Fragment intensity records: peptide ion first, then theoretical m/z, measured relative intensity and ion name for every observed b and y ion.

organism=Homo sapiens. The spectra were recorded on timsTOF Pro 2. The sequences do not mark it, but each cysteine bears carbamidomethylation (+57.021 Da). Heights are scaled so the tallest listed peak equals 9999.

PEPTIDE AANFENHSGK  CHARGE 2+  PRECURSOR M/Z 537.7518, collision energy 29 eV
257.124[5585] "b3"
291.166[3191] "y3"
428.225[3244] "y4"
542.268[1701] "y5"
671.311[9999] "y6"
784.337[3352] "b7"
818.379[5424] "y7"
871.369[2658] "b8"
928.391[1968] "b9"
932.422[2340] "y8"
1003.459[3298] "y9"

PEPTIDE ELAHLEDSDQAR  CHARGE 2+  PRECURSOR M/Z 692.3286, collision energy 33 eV
374.215[8315] "y3"
451.230[1205] "b4"
564.314[3012] "b5"
576.274[8793] "y5"
691.301[5180] "y6"
693.357[9999] "b6"
808.384[8676] "b7"
820.343[6025] "y7"
933.427[6025] "y8"
1010.443[3132] "b9"
1070.486[3252] "y9"
1141.523[2890] "y10"

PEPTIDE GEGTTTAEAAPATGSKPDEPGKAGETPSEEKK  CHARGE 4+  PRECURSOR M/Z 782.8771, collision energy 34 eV
275.208[9999] "y2"
345.140[8168] "b4"
446.188[5854] "b5"
618.273[5610] "b7"
717.378[5976] "y6"
747.316[6708] "b8"
849.913[7197] "y16^2"
889.390[5244] "b10"
1256.114[4877] "y25^2"

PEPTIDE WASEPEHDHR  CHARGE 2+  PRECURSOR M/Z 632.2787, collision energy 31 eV
312.178[7817] "y2"
693.306[7011] "y5"
790.359[9999] "y6"
952.380[5746] "b8"
1006.434[9540] "y8"

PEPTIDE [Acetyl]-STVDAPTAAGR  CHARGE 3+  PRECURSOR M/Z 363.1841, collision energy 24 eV
322.180[863] "y7^2"
379.693[1327] "y8^2"
429.227[2190] "y9^2"
445.193[1482] "b4"
613.283[951] "b6"
643.352[2124] "y7"
758.379[9999] "y8"
857.448[1681] "y9"

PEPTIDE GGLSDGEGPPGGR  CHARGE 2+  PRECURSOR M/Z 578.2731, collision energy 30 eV
228.134[1601] "b3"
289.162[2439] "y3"
315.166[2020] "b4"
386.215[1723] "y4"
430.193[1626] "b5"
483.267[4013] "y5"
487.215[813] "b6"
540.289[9999] "y6"
616.257[2832] "b7"
669.331[2168] "y7"
673.279[2932] "b8"
726.353[5493] "y8"
770.332[1280] "b9"
841.380[5566] "y9"
867.384[1280] "b10"
924.406[271] "b11"
928.412[5048] "y10"
981.427[1182] "b12"
1041.496[714] "y11"

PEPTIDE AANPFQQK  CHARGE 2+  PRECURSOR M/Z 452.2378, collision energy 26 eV
354.177[1515] "b4"
403.230[5502] "y3"
501.246[2524] "b5"
550.298[2474] "y4"
629.304[1161] "b6"
647.351[9999] "y5"
757.363[1515] "b7"
761.394[3484] "y6"
832.431[505] "y7"

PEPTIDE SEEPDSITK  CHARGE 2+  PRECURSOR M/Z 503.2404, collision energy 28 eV
217.082[2165] "b2"
346.124[5439] "b3"
448.277[1936] "y4"
563.304[3962] "y5"
645.236[2304] "b6"
660.356[9999] "y6"
758.320[1198] "b7"
789.399[6357] "y7"
859.368[1797] "b8"
918.441[2673] "y8"

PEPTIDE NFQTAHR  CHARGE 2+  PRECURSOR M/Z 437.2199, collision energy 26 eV
262.119[3620] "b2"
383.215[4812] "y3"
390.177[540] "b3"
484.263[6161] "y4"
491.225[4108] "b4"
562.262[1243] "b5"
612.321[9999] "y5"
759.390[3459] "y6"

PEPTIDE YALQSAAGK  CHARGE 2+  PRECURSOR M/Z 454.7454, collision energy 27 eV
235.108[1495] "b2"
346.208[1030] "y4"
348.192[485] "b3"
433.241[2505] "y5"
476.250[505] "b4"
561.299[2666] "y6"
563.282[1070] "b5"
634.320[444] "b6"
674.383[9999] "y7"
745.420[3554] "y8"
762.378[2344] "b8"

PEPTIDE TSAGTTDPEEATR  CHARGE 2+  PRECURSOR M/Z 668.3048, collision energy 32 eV
260.124[4108] "b3"
317.146[4108] "b4"
347.204[5039] "y3"
418.193[1938] "b5"
476.246[4108] "y4"
519.241[3022] "b6"
605.289[4419] "y5"
634.268[5039] "b7"
702.342[6977] "y6"
817.369[6357] "y7"
918.416[4419] "y8"
1019.464[3410] "y9"
1060.443[4497] "b11"
1076.485[9999] "y10"
1147.523[5502] "y11"

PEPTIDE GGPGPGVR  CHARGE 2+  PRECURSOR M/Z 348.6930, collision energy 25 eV
331.209[9999] "y3"
366.177[2912] "b5"
423.199[859] "b6"
428.262[1384] "y4"
485.283[2291] "y5"
522.267[1957] "b7"
582.336[1409] "y6"

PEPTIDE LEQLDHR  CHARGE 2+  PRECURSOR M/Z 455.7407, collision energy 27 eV
243.134[4909] "b2"
312.178[5585] "y2"
371.193[3064] "b3"
427.205[7792] "y3"
484.277[2568] "b4"
540.289[4323] "y4"
668.347[9999] "y5"
736.362[2116] "b6"
797.390[5449] "y6"